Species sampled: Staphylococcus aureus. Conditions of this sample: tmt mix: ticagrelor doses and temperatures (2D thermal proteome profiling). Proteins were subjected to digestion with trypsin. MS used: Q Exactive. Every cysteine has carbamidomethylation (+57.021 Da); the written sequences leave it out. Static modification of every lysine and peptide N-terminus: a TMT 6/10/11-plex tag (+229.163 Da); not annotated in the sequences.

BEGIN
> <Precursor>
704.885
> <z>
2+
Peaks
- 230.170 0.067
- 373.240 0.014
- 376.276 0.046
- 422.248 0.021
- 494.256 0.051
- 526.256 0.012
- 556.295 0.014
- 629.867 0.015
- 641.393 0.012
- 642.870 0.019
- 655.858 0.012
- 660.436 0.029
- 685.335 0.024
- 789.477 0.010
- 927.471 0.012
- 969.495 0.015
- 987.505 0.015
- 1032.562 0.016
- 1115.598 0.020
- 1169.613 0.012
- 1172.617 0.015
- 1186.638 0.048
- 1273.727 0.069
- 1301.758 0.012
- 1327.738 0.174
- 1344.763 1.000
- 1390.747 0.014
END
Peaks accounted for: 230.170 = tag ion; 376.276 = y1; 556.295 = b3-CH4SO; 660.436 = y3; 685.335 = b4-CH4SO; 789.477 = y4; 969.495 = b6-CH4SO; 1032.562 = y6
Possible peptides: {"M(+15.99)NEEQRK": "90%"}
PTMs: oxidation on M1
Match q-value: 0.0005
From protein: tRNA-2-methylthio-N(6)-dimethylallyladenosine synthase (miaB, Q99UI1)